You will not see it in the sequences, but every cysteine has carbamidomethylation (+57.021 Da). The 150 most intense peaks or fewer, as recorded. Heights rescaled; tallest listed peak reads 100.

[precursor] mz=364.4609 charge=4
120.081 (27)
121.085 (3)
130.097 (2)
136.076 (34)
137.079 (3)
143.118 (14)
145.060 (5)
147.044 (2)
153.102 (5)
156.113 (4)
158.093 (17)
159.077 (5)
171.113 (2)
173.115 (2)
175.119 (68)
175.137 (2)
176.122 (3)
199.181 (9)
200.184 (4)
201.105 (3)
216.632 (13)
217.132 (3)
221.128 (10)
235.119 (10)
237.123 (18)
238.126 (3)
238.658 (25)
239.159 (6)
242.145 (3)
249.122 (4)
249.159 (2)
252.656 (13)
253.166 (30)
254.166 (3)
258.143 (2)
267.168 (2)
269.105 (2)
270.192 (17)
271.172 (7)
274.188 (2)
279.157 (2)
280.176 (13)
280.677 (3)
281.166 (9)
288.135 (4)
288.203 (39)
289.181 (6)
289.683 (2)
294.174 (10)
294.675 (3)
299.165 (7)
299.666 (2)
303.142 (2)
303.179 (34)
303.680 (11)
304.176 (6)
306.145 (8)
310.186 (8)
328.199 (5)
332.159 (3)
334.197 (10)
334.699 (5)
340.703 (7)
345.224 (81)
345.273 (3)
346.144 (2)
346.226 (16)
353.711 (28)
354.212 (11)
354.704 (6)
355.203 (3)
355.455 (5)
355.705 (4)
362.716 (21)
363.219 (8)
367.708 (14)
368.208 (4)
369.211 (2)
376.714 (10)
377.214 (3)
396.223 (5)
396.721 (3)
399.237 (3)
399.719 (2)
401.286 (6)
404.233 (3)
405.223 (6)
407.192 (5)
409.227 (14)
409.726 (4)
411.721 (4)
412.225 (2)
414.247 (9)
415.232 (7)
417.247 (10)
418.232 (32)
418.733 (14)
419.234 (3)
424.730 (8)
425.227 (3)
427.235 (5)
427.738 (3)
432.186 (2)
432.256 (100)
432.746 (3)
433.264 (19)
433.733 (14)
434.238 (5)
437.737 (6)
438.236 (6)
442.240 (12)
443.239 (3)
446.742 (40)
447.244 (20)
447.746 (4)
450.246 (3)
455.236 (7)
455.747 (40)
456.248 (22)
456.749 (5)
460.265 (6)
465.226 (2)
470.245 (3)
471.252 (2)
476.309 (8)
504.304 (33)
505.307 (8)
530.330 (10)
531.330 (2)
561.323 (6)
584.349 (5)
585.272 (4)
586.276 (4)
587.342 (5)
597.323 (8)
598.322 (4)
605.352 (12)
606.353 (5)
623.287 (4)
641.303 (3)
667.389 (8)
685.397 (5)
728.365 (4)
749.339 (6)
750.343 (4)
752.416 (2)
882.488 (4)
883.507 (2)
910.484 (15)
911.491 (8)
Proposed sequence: IRPHTFTGLSGLR
Assignment confidence: very strong, 99%
Modifications: none; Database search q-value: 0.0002; Protein's organism: Homo sapiens; Precursor neutral mass: 1453.814 Da; Order not shown by the fragments: I1-R2, P3-H4
Annotated peaks: 432.256: y4, 345.224: y3, 175.119: y1, 446.742: b8-H2O^2, 455.747: b8^2, 288.203: y2, 303.179: b5^2, 504.304: b4, 418.232: b7-H2O^2, 253.166: b2-NH3, 120.081: imm F, 456.248: b8^2 iso1, 447.244: b8-H2O^2 iso1, 433.264: y4 iso1, 158.093: y1-NH3, 270.192: b2, 346.226: y3 iso1, 910.484: b8, 418.733: b7-H2O^2 iso1, 143.118: internal-GL-CO, 367.708: b6-H2O^2, 216.632: y4^2, 252.656: b4^2, 605.352: b5, 303.680: b5^2 iso1, 235.119: internal-PH, 376.714: b6^2, 221.128: internal-TF-CO, 294.174: b5-H2O^2, 414.247: y4-H2O, 306.145: internal-FTG, 911.491: b8 iso1, 476.309: a4, 505.307: b4 iso1, 415.232: y4-NH3, 456.749: b8^2 iso2, 584.349: y6-H2O, 427.235: b7^2, 159.077: internal-TG, 328.199: y3-NH3, 606.353: b5 iso1, 685.397: y7-H2O, 145.060: internal-SG, 407.192: internal-TFTG, 587.342: b5-H2O, 882.488: a8, 447.746: b8-H2O^2 iso2, 368.208: b6-H2O^2 iso1, 288.135: internal-FTG-H2O, 249.122: internal-TF, 121.085: imm F iso1, 254.166: b2-NH3 iso1, 176.122: y1 iso1, 419.234: b7-H2O^2 iso2, 377.214: b6^2 iso1, 217.132: y4^2 iso1, 641.303: internal-PHTFTG, 294.675: b5-H2O^2 iso1, 427.738: b7^2 iso1, 258.143: internal-GLS, 752.416: b6, 173.115: y3^2, 171.113: internal-GL

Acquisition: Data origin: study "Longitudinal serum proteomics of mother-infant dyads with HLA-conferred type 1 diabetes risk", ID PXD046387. The sample comes from Homo sapiens. Serum proteomes were profiled longitudinally in mother-infant dyads with HLA-conferred type 1 diabetes susceptibility, where infants were weaned to extensively hydrolyzed or regular infant formula. Maternal samples were taken in pregnancy, at delivery and postpartum, and infant samples from cord blood onward, to study feeding effects, dyad correlations and perinatal and age-related changes. The sample: material: serum; clinical group: HLA-conferred type 1 diabetes risk; time: time of delivery. enzyme=trypsin. Precursors were fragmented using HCD; instrument: Q Exactive HF.